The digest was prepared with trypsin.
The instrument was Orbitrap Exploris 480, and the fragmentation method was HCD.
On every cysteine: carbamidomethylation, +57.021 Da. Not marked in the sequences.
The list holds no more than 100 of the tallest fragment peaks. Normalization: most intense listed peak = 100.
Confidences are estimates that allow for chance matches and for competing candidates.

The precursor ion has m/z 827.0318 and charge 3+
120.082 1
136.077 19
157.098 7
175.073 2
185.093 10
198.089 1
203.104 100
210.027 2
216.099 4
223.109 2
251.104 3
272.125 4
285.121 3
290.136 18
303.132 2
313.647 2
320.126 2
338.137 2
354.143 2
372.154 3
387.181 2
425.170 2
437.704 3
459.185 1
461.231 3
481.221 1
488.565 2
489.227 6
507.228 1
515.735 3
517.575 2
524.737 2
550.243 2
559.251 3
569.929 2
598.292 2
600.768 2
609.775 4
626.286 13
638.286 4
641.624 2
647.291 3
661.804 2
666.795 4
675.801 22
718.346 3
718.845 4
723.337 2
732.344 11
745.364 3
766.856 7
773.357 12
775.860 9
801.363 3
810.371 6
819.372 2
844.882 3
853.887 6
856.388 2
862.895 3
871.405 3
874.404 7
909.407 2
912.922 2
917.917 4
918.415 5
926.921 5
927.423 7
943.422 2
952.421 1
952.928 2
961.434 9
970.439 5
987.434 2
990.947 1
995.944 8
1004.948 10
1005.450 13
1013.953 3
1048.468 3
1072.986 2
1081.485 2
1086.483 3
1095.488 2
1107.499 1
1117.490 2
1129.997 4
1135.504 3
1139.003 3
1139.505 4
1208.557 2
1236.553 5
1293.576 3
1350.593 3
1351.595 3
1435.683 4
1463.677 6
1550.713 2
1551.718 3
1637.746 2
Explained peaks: y2 (203.104), y3 (290.136), y20^2 (995.944), b4 (489.227), b5 (626.286), b5^2 (313.647), b6 (773.357), b6^2 (387.181), b7 (874.404), b7^2 (437.704), b8 (961.434), b8^2 (481.221), b9 (1048.468), b9^2 (524.737), b10 (1135.504), b11 (1236.553), b12 (1293.576), b12^2 (647.291), b13 (1350.593), b13^2 (675.801), b14 (1463.677), b14^2 (732.344), b15 (1550.713), b15^2 (775.860), b16 (1637.746), b16^2 (819.372), b17^2 (862.895), b18^2 (926.921), b19^2 (970.439), b20^2 (1013.953), b21^2 (1095.488), b22^2 (1139.003), y2-H2O (185.093), y3-H2O (272.125), y20-NH3^2 (987.434), b7-H2O (856.388), b8-H2O (943.422), b9-H2O^2 (515.735), b10-H2O (1117.490), b10-H2O^2 (559.251), b11-H2O^2 (609.775), b12-H2O^2 (638.286), b13-H2O^2 (666.795), b14-H2O^2 (723.337), b15-H2O^2 (766.856), b16-H2O^2 (810.371), b17-H2O^2 (853.887), b18-H2O^2 (917.917), b18-NH3^2 (918.415), b20-H2O^2 (1004.948), b20-NH3^2 (1005.450), b21-H2O^2 (1086.483), b22-H2O^2 (1129.997), a4 (461.231), a5 (598.292), a6 (745.364), a11 (1208.557), a14 (1435.683), internal-SS (175.073), internal-SQ-H2O (198.089), internal-SQ (216.099), internal-SY-CO (223.109), internal-SY (251.104), internal-SSQ-H2O (285.121), internal-SSQ (303.132), internal-SSY-H2O (320.126), internal-SSY (338.137), internal-SSYS (425.170), F immonium (120.082), Y immonium (136.077), b18^2 isotope (927.423), b22^2 isotope (1139.505), b13 isotope (1351.595), b15 isotope (1551.718)
Proposed peptide: RSNMHFTSSSTGGLSSSQSSYSPS
Match confidence: almost certain, 99%
Other possibilities: n/a
Modifications: none
Formula: C100H155N31O41S
Calculated monoisotopic mass: 2478.0717 Da
Explained intensity: 88%
Cleavages seen: 19 of 23
Neutral mass: 2478.074 Da
Specificity: one end was not made by the enzyme
Residues whose order the peaks leave open: R1-M4, P23-S24